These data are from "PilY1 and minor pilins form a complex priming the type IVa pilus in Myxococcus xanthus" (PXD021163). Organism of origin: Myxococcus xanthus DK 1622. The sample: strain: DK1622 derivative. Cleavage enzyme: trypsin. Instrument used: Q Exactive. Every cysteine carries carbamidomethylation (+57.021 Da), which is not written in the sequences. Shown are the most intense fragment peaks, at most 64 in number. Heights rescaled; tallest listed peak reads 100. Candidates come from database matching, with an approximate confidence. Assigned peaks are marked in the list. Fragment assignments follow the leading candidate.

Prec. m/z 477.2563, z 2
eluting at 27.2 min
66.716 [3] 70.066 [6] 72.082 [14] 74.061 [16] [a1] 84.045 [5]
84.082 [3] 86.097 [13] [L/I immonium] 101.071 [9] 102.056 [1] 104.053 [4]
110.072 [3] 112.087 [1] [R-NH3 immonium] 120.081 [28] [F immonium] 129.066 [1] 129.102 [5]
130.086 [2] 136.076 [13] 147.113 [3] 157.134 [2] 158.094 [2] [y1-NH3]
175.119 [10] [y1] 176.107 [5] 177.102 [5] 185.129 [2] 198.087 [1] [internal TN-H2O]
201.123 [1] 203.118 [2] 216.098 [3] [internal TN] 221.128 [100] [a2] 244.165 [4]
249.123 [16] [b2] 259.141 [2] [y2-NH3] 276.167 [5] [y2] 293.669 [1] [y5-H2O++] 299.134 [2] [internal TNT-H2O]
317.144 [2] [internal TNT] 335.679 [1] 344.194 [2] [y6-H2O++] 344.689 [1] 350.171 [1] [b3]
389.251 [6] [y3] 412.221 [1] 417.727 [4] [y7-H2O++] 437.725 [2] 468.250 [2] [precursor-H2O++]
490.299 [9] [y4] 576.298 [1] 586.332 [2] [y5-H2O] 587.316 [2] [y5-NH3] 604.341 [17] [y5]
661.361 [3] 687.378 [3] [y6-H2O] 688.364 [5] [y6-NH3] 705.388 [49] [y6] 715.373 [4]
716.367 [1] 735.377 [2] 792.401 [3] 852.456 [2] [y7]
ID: TFTNTLTR (very high)
Molecular formula: C41H68N12O14
Theoretical neutral mass: 952.4978 Da
Matched intensity: 73%
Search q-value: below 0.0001
Protein: Lipoprotein (MXAN_0962, Q1DDQ0)
Position in protein: 557-564
Organism: Myxococcus xanthus
Order taken from the database: none